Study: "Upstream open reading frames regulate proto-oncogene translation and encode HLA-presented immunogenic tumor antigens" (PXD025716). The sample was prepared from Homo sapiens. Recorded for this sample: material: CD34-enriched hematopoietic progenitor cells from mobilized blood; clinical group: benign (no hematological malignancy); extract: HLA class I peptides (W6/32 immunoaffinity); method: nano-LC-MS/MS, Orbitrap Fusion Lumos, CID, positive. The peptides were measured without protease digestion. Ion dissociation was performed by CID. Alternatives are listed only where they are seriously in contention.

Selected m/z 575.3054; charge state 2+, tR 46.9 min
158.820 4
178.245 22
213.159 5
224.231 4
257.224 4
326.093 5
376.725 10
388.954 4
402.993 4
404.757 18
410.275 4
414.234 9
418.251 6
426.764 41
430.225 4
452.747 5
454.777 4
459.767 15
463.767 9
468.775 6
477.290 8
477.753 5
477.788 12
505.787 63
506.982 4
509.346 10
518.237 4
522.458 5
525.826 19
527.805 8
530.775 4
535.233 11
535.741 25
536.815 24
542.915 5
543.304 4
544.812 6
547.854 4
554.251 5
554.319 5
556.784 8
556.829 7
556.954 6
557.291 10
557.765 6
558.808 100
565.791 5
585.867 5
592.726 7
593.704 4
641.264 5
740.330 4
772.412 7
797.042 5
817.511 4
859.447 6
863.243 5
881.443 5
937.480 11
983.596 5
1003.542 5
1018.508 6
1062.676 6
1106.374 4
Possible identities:
1. KPIAVGSM(+15.99)SML (prob. 0.70)
2. KPIAVGSMSM(+15.99)L (prob. 0.20)
Source protein: DNA polymerase kappa (POLK, Q9UBT6)
Protein positions: 126-136
Taxon: Homo sapiens
Precursor neutral mass: 1148.596 Da
Identified fragments (top candidate):
- 509.35: b5
- 1018.51: b10
- 641.26: y6
- 543.30: p-CH4SO++
- 740.33: y7
- 410.28: b4